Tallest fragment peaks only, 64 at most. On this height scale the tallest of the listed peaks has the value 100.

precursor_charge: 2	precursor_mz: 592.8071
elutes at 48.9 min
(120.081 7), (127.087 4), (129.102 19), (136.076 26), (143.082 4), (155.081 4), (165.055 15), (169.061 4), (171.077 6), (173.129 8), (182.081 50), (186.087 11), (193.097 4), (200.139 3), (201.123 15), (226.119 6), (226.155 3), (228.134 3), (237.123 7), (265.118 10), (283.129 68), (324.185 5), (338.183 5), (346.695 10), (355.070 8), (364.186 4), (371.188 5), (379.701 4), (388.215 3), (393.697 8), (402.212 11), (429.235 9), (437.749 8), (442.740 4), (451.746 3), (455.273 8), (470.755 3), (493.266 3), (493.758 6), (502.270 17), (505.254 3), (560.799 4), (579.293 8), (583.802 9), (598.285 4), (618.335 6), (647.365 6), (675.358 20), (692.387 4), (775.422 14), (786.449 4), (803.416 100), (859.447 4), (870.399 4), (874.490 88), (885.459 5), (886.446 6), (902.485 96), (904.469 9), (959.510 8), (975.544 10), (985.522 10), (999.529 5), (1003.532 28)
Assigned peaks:
182.081,y1
283.129,y2
886.446,y7
999.529,y8
186.087,b2
455.273,b4
675.358,b6
338.183,b6(2+)
803.416,b7
402.212,b7(2+)
902.485,b8
451.746,b8(2+)
1003.532,b9
502.270,b9(2+)
265.118,y2-H2O
364.186,y3-H2O
169.061,b2-NH3
393.697,b7-NH3(2+)
885.459,b8-NH3
442.740,b8-H2O(2+)
985.522,b9-H2O
493.266,b9-H2O(2+)
493.758,b9-NH3(2+)
647.365,a6
775.422,a7
874.490,a8
975.544,a9
583.802,precursor-H2O(2+)
173.129,VT-CO internal
200.139,QV-CO internal
201.123,VT internal
228.134,QV internal
505.254,RGYQ internal
136.076,imm Y
Suggested sequence: GQIRGYQVTY (prob. 99%)
Molecular formula: C53H81N15O16
Monoisotopic mass: 1183.5986 Da
Share of listed intensity explained: 78%
Bonds covered: 7 of 9
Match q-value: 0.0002
Precursor neutral mass: 1183.600 Da
Residues whose order the peaks leave open: G1-Q2, G5-Y6

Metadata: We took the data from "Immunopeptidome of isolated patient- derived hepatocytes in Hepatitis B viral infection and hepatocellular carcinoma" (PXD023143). The sample under study is from Homo sapiens. Conditions of this sample: extract: HLA-I bound peptides (immunoprecipitation). The peptides under study were measured in the absence of a protease digestion step. The spectra come from Orbitrap Fusion Lumos, and fragmentation was by HCD.